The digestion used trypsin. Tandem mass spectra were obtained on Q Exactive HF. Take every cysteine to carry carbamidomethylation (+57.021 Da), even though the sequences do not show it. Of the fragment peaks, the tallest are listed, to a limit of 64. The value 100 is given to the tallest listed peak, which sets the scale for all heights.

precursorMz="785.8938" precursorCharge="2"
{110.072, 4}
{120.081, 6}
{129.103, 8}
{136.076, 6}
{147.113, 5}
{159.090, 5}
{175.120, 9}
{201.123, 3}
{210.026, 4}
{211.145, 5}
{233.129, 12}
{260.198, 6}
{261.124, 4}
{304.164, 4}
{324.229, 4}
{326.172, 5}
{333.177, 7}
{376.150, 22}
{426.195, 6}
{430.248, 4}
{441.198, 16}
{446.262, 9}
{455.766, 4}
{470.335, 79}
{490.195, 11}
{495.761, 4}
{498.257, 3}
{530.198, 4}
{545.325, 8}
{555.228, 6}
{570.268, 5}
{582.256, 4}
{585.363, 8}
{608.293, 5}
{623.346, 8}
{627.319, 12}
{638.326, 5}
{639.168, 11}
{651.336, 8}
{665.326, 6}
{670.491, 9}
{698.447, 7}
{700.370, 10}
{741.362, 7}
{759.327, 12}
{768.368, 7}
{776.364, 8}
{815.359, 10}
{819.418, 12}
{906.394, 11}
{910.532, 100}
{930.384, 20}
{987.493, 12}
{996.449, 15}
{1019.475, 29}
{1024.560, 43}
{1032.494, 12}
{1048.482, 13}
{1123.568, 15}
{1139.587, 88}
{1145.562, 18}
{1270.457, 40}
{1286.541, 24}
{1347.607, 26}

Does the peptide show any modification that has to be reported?
None to report.

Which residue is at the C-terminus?
Lysine (K)

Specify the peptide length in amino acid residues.
The peptide is 14 residues long.

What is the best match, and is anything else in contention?
1) GNPYDNPDIDPLIK (prob. 99%)

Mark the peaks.
y1-18 129.10, Y immonium 136.08, y1 147.11, PL internal 211.15, PY-28 internal 233.13, y2 260.20, PY internal 261.12, PLI internal 324.23, PDI internal 326.17, PYD internal 376.15, PDID internal 441.20, y8^2 455.77, y4 470.34, NPYD internal 490.20, y5 585.36, PDIDPL internal 651.34, y6 698.45, y8 910.53, y9 1024.56, y10 1139.59